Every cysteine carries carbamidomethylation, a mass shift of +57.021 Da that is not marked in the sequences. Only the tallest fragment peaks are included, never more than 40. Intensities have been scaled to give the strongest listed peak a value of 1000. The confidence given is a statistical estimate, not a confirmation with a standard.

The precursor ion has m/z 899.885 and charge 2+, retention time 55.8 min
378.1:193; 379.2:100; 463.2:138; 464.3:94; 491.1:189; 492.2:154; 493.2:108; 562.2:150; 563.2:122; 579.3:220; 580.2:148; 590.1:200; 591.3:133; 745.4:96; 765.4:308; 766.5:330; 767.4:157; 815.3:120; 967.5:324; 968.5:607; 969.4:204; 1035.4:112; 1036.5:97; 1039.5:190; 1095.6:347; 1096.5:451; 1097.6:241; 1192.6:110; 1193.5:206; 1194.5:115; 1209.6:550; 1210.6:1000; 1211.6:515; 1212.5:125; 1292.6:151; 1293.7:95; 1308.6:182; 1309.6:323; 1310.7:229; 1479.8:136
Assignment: CCGLVNGASDWGNNFK
Chance of being right: 0.90
Modified residues: only the fixed ones | Calculated monoisotopic mass: 1797.7563 Da | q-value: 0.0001
Peak assignments:
mz,ion
378.1,b3
463.2,a4
491.1,b4
562.2,a5
579.3,y5
765.4,y6
815.3,b8-NH3
967.5,y8
1095.6,y10
1192.6,y11-NH3
1209.6,y11
1308.6,y12

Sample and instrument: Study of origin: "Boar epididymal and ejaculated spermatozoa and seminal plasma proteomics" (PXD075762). Sampled organism(s): Sus scrofa domesticus. Sample details: strain: Pietrain; material: epididymal spermatozoa; health: mature fertile; fraction: gel band 14; extract: SDS extraction, SDS-PAGE in-gel tryptic digest. The protein sample was treated with trypsin for digestion. Fragment spectra were generated by CID and measured on LTQ Orbitrap Velos. Fragments were measured at unit resolution, so match them within 0.5 m/z.